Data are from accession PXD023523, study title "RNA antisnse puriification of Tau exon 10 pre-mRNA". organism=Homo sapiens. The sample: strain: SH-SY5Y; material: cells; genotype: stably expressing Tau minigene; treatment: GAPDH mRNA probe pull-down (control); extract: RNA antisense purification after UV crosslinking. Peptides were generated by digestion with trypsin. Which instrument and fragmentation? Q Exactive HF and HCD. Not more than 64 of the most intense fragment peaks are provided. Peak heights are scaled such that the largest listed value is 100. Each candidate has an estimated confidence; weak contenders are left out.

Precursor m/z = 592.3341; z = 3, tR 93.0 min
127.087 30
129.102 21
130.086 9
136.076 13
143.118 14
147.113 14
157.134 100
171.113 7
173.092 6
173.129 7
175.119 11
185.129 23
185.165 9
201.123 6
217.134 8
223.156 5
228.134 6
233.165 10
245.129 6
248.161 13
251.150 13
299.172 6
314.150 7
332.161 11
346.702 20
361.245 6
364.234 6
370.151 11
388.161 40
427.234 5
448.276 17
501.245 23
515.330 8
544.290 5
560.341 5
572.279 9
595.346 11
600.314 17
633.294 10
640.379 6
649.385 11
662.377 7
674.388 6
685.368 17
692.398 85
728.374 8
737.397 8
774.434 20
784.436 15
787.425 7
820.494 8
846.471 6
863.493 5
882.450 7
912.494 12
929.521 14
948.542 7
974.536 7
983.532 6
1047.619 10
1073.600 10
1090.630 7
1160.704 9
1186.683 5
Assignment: AISYHLVQK(carb)PFSLTK
Conf.: 0.85
Modifications: carbamylation on K9
Formula: C83H131N21O22
Monoisotopic mass: 1773.9778 Da
Error: +1.5 ppm
Backbone bonds with an ion: 11 of 14
Protein's organism: Homo sapiens
Neutral mass: 1773.980 Da
Residues the ladder does not order: A1-I2, S3-H5
Peaks accounted for: 129.10 y1-H2O | 130.09 y1-NH3 | 136.08 imm. Y | 147.11 y1 | 157.13 a2 | 173.13 IS-CO internal | 185.13 b2 | 201.12 IS internal | 217.13 PF-CO internal | 223.16 HL-CO internal | 228.13 VQ internal | 245.13 PF internal | 248.16 y2 | 251.15 HL internal | 314.15 PFS-H2O internal | 332.16 PFS internal | 346.70 y6^2+ | 361.25 y3 | 370.15 SYH-H2O internal | 388.16 SYH internal | 448.28 y4 | 501.25 ISYH internal | 544.29 a5 | 572.28 b5 | 595.35 y5 | 662.38 y11-NH3^2+ | 674.39 y6-H2O | 685.37 b6 | 692.40 y6 | 784.44 b7 | 787.43 y13-NH3^2+ | 846.47 y7-NH3 | 863.49 y7 | 912.49 b8 | 974.54 y8-NH3 | 1073.60 y9-NH3 | 1090.63 y9 | 1186.68 y10-NH3